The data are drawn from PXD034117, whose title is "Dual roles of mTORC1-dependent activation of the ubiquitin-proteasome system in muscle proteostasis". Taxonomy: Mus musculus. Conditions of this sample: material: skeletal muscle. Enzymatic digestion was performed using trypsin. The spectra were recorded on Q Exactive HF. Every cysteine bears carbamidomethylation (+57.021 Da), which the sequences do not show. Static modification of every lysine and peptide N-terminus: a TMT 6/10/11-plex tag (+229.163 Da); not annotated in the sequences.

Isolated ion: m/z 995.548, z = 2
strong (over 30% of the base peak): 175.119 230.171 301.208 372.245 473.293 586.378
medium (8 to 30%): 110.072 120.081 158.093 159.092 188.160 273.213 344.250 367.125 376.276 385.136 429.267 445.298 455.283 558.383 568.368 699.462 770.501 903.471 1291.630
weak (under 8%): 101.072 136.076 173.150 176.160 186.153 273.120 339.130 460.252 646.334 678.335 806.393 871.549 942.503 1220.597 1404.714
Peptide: AATIIATSEGSLWGLDR
Probability correct: 0.99
PTMs: only the fixed ones; Formula: C85[13C]4H145N22[15N]O28; Monoisotopic mass: 1989.0734 Da; Matched intensity: 76%; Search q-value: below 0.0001; From protein: cAMP-dependent protein kinase type II-alpha regulatory subunit (Prkar2a, P12367); Protein positions: 215-231; Neutral mass: 1989.081 Da; Order not shown by the fragments: S8-E9, G10-L12, G14-D16
Fragment matches:
* 158.093 = y1-NH3
* 159.092 = imm(W)
* 175.119 = y1
* 230.171 = whole tag
* 273.120 = y2-NH3
* 273.213 = a1
* 301.208 = b1
* 344.250 = a2
* 372.245 = b2
* 445.298 = a3
* 455.283 = b3-H2O
* 460.252 = y4
* 473.293 = b3
* 558.383 = a4
* 568.368 = b4-H2O
* 586.378 = b4
* 646.334 = y5
* 699.462 = b5
* 770.501 = b6
* 871.549 = b7
* 903.471 = y8
* 1220.597 = y11
* 1291.630 = y12
* 1404.714 = y13